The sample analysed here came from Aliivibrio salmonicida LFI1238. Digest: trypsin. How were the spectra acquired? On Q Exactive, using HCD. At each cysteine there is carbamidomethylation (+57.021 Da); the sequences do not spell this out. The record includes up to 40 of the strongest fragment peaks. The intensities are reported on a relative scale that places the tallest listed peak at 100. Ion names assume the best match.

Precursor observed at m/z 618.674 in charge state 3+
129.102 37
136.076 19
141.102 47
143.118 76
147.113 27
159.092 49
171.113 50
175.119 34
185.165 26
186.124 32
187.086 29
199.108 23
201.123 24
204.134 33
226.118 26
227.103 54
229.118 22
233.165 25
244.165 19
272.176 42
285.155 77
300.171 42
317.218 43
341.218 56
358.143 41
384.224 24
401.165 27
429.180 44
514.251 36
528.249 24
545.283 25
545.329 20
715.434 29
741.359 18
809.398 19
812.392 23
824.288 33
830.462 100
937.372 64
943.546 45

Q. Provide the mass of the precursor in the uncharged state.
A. The value is 1853.000 Da, the product of (m/z − 1.00728) and 3.

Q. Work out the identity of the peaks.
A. 147.113 (y1 +K); 204.134 (y2 +G); 317.218 (y3 +L); 545.329 (y5 +DI); 715.434 (y7 +GL); 830.462 (y8 +N[Deamidated]); 943.546 (y9 +L); 171.113 (b2 +AV); 285.155 (b3 +N); 384.224 (b4 +V); 741.359 (b7 +PEM); 812.392 (b8 +A); 129.102 (y1-H2O); 186.124 (y2-H2O); 143.118 (a2); 358.143 (internal PEM); 401.165 (internal N[Deamidated]GLD); 429.180 (internal PEMA); 528.249 (internal PEMAV)

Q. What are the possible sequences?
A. AVNVPEMAVLN[Deamidated]GLDILGK 99%

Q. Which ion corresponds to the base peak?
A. The peak at m/z 830.462 comes from y8, that is, the last 8 residues (NGLDILGK), charge 1+.

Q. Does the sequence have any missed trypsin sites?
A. No missed sites.